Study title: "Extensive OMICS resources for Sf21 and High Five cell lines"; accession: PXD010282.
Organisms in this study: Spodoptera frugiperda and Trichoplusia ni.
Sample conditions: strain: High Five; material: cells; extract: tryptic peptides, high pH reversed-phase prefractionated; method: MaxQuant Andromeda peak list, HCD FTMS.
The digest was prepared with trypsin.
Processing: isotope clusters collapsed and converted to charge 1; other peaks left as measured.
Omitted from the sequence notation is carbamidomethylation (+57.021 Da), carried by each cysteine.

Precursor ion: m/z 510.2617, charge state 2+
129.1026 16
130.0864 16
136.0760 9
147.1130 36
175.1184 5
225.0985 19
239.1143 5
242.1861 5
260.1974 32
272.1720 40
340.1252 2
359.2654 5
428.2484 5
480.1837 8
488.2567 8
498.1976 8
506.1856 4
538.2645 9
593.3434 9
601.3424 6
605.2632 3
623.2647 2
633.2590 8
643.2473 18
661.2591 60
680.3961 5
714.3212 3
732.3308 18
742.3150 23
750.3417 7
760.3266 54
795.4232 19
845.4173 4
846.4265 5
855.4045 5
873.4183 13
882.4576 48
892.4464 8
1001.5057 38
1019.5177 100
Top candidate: HSDGTYVLK
ID confidence: near certain
PTMs: none | Molecular formula: C45H70N12O15 | Precursor mass error: +0.5 ppm | Bond coverage: 7 of 8 | Measured neutral mass: 1018.509 Da | Residues the ladder does not order: G4-T5
Annotated peaks:
| m/z | ion |
|---|---|
| 129.1026 | y1-H2O |
| 130.0864 | y1-NH3 |
| 136.0760 | Y immonium |
| 147.1130 | y1 |
| 225.0985 | b2 |
| 242.1861 | y2-H2O |
| 260.1974 | y2 |
| 340.1252 | b3 |
| 359.2654 | y3 |
| 480.1837 | b5-H2O |
| 498.1976 | b5 |
| 633.2590 | a6 |
| 643.2473 | b6-H2O |
| 661.2591 | b6 |
| 680.3961 | y6 |
| 732.3308 | a7 |
| 742.3150 | b7-H2O |
| 760.3266 | b7 |
| 795.4232 | y7 |
| 845.4173 | a8 |
| 855.4045 | b8-H2O |
| 873.4183 | b8 |
| 882.4576 | y8 |
| 1019.5177 | p |